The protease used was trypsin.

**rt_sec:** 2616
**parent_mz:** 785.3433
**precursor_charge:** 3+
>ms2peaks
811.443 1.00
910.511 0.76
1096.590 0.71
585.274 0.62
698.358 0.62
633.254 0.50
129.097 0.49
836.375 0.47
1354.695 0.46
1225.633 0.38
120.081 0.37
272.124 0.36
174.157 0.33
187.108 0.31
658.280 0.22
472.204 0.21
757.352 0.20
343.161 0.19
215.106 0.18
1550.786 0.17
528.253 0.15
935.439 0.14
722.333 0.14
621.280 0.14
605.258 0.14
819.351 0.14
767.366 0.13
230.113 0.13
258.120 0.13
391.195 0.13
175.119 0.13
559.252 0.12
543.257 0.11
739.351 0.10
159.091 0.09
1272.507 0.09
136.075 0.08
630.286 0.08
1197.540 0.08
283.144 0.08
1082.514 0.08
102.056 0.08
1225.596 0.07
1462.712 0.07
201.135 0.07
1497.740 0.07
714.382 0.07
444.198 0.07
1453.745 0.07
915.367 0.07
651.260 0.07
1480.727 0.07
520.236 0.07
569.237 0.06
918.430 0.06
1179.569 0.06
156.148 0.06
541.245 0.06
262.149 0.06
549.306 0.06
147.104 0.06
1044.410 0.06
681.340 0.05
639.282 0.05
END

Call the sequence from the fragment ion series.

The neutral mass is 2353.008 Da for the 3+ precursor at m/z 785.3433.

The y-ion series, read from the C-terminus, with a start of 19.018 (water plus a proton):
y1 175.119: +156.101 = R
y2 262.149: +87.030 = S
y3 391.195: +129.046 = E
y4 520.236: +129.041 = E
y5 621.280: +101.044 = T
y6 722.333: +101.053 = T
y7 836.375: +114.042 = N
y8 935.439: +99.064 = V
y9 1082.514: +147.075 = F
y10 1197.540: +115.026 = D
The gap from the last y ion to the whole peptide (MH+) is 1156.48, which corresponds to unidentified residues

b-ion ladder, read starting at the N-terminus, from a single proton (1.007):
b 639.282: +638.275 = unidentified residues
b 915.367: +276.085 = a gap, perhaps E + M(+15.99)
b 1044.410: +129.043 = E
b 1272.507: +228.097 = a gap, perhaps D + L/I, or E + V, or M + P, or N + N

b 1044.410 plus y 1197.540 differs from the neutral mass plus two protons by 113.07 = L/I

Partial sequence: {638.275}{276.085}ELDFVNTTEESR. L = Leu or Ile.

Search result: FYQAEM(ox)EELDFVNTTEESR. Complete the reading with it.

Gap 638.275 -> FYQAE (638.270)
Gap 276.085 -> M(ox)E (276.078)
The whole peptide comes to 2353.006 Da, against 2353.008 measured.

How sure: very high
Fragment matches: 175.119 y1 | 262.149 y2 | 391.195 y3 | 520.236 y4 | 621.280 y5 | 722.333 y6 | 836.375 y7 | 935.439 y8 | 1082.514 y9 | 1197.540 y10 | 639.282 b5 | 915.367 b7 | 1044.410 b8 | 1272.507 b10 | 819.351 y7-NH3 | 918.430 y8-NH3 | 283.144 a2 | 102.056 immonium E | 120.081 immonium F | 136.075 immonium Y
Further peaks fit a co-eluting peptide: DVGAEWVILGHSER [z=2] - 272.124 b3 | 343.161 b4 | 472.204 b5 | 528.253 y4 | 585.274 y5 | 658.280 b6 | 698.358 y6 | 757.352 b7 | 811.443 y7 | 910.511 y8 | 1096.590 y9 | 1225.633 y10